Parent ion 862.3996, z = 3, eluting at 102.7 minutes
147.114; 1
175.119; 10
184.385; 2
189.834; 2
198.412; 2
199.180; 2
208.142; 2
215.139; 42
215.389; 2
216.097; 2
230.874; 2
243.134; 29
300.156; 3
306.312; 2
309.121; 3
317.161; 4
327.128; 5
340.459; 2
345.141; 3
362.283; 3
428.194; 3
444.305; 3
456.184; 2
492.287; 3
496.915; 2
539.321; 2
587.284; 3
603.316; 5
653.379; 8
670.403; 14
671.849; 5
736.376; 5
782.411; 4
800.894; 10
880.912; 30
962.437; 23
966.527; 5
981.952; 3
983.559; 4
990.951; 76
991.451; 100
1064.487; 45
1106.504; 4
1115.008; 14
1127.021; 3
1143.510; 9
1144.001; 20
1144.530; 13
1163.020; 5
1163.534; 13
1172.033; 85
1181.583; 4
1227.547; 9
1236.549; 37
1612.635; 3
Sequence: IEGGTFGYC[+57.0215]EETEEAIEPERLR
Posterior probability: 99%
Matched intensity: 87%
Bond coverage: 15 of 21
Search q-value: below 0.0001
Species: Bdellovibrio bacteriovorus
Order not fixed by the main ion series: T12-E14, A15-E17, P18-E19, R20-L21
What each peak is: y16++ isotope = 991.45; y20++ = 1172.03; y16++ = 990.95; y17++ = 1064.49; a2 = 215.14; y21++ = 1236.55; y14++ = 880.91; b2 = 243.13; y15++ = 962.44; y18++ = 1115.01; y5 = 670.40; y20-NH3++ = 1163.53; y1 = 175.12; y13++ = 800.89; y19++ = 1143.51; y21-H2O++ = 1227.55; y5-NH3 = 653.38; y8-NH3 = 966.53; y12++ = 736.38; y20-H2O++ = 1163.02; y11++ = 671.85; y6-NH3 = 782.41; y18-NH3++ = 1106.50; y8 = 983.56; b6-H2O = 587.28; y8++ = 492.29; y16-H2O++ = 981.95; b3 = 300.16; y3 = 444.31; EGGT internal = 345.14; GGT internal = 216.10

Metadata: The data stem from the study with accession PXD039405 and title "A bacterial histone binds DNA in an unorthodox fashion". Whole cell extracts or sucrose-gradient fractions digested with LysC/trypsin (iST PreOmics kit); nano-LC C18 with DMSO/formic acid gradients; data-dependent positive mode on Q Exactive (HCD) or LTQ Orbitrap Velos (CID); MaxQuant label-free quantification. Conditions of this sample: organism: Bdellovibrio bacteriovorus; material: cells; extract: whole cell extract; method: Q Exactive, HCD, 120 min gradient. Cleavage enzyme: trypsin. Fragment ions were generated by HCD.